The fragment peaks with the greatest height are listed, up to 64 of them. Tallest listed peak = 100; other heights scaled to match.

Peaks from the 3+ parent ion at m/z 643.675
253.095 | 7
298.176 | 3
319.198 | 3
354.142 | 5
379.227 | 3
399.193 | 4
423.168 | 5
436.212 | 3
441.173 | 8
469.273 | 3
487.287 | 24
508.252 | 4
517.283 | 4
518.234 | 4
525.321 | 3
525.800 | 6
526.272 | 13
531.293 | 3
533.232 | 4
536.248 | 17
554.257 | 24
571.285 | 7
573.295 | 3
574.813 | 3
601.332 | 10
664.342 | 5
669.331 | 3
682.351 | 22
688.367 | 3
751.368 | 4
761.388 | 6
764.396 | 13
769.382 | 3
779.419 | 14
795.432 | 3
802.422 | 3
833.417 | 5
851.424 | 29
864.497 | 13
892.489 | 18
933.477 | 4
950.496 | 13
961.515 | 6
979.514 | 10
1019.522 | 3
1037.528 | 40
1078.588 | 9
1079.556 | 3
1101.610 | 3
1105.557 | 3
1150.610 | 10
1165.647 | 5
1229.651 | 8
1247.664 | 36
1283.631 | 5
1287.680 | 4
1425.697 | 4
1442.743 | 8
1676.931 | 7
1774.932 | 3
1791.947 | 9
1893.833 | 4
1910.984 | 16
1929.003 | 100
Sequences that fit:
1) HDTSLKPISVSYNPATAK	near certain
Elemental formula: C85H137N23O28 | Intensity explained: 78% | Bonds covered: 14 of 17 | Protein match: Carbonic anhydrase 1 (CA1, P00915) | Species: Homo sapiens | Residues whose order the peaks leave open: P14-A15, T16-K18
Fragment assignments:
253.095 b2
298.176 int(PIS)
319.198 y3
354.142 b3
423.168 b4-H2O
441.173 b4
469.273 y5-H2O
487.287 y5
536.248 b5-H2O
554.257 b5
601.332 y6
664.342 b6-H2O
682.351 b6
761.388 b7-H2O
764.396 y7
833.417 y8-H2O
851.424 y8
864.497 a8
892.489 b8
933.477 y9-NH3
950.496 y9
961.515 b9-H2O
979.514 b9
1019.522 y10-H2O
1037.528 y10
1078.588 b10
1150.610 y11
1229.651 y12-H2O
1247.664 y12
1425.697 b13-NH3
1442.743 b13
1676.931 y16
1774.932 y17-NH3
1791.947 y17
1929.003 precursor

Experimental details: The analysed material came from Homo sapiens. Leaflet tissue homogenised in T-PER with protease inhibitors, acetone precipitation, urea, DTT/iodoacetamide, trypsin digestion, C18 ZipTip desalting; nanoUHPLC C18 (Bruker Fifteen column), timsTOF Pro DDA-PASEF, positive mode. Proteolysis: trypsin.